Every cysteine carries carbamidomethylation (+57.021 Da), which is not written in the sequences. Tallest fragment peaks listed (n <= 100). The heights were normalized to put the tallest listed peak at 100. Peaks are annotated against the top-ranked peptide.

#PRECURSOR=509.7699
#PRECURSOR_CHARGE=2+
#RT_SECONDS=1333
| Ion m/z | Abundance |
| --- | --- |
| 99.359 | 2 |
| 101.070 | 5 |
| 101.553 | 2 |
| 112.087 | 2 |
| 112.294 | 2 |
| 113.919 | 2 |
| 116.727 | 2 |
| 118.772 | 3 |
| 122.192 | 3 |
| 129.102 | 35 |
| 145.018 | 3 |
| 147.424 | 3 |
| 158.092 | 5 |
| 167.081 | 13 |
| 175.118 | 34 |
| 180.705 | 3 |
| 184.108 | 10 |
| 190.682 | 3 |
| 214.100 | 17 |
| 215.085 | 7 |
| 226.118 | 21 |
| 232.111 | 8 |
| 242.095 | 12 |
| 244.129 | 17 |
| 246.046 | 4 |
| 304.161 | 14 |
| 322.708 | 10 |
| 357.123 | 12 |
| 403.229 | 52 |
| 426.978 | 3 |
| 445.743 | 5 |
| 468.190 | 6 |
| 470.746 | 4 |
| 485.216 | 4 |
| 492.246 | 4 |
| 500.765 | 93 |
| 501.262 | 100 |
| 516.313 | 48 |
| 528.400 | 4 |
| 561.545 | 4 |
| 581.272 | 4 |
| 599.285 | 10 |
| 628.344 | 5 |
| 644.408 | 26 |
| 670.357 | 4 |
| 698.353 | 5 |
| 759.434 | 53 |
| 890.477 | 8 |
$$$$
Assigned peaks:
mz,ion
501.262,prec-NH3^2+
500.765,prec-H2O^2+
759.434,y6
403.229,y3
516.313,y4
175.118,y1
644.408,y5
244.129,internal-DK
304.161,y2
357.123,b3-H2O
242.095,b2-H2O
599.285,b5-NH3
322.708,y5^2+
890.477,y7
232.111,a2
445.743,y7^2+
158.092,y1-NH3
698.353,b6-NH3
101.070,a1
485.216,b4-H2O
112.087,imm. R-NH3
Best candidate: QMDKIVER 0.99
Intensity explained: 75%; Protein match: Hypothetical lipoprotein (Fjoh_1201, A5FKP3); Species: Flavobacterium johnsoniae; Order taken from the database: none

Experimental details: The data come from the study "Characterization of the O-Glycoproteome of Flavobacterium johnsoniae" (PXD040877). The sample analysed here came from Flavobacterium johnsoniae UW101. The digestion used trypsin. Instrument used: Orbitrap Fusion Lumos.